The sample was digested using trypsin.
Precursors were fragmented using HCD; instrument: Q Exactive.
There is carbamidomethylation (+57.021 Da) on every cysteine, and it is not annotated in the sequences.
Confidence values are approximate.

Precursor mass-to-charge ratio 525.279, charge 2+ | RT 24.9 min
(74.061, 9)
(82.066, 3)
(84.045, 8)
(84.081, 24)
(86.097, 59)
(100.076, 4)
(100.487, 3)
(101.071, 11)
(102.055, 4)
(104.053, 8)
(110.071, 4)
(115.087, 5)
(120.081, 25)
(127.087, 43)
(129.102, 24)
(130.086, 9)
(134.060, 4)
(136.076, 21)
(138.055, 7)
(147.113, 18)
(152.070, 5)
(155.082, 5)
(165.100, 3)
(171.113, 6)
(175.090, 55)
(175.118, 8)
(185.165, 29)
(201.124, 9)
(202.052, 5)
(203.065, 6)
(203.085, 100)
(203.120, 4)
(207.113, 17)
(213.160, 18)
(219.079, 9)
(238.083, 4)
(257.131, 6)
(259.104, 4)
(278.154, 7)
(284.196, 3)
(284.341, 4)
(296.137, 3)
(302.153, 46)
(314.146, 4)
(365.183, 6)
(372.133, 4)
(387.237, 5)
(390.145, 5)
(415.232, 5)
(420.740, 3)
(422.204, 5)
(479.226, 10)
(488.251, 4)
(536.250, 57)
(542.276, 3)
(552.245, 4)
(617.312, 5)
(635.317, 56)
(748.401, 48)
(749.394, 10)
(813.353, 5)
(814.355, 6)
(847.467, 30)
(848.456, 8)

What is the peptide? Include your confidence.
  AMVLVGGGSMK (99%)

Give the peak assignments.
imm K-NH3 84.081
imm L/I 86.097
imm M 104.053
y1-H2O 129.102
y1-NH3 130.086
y1 147.113
a2 175.090
internal VL-CO 185.165
b2 203.085
internal VL 213.160
internal SM 219.079
internal GGGS 259.104
y2 278.154
b3 302.153
y3 365.183
b4 415.232
y4 422.204
y5 479.226
y6 536.250
y7-H2O 617.312
y7 635.317
y8 748.401
y9 847.467

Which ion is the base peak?
m/z 203.085, ion b2, the first 2 residues (AM), charge 1+.

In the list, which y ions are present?
y1, y2, y3, y4, y5, y6, y7, y8 and y9.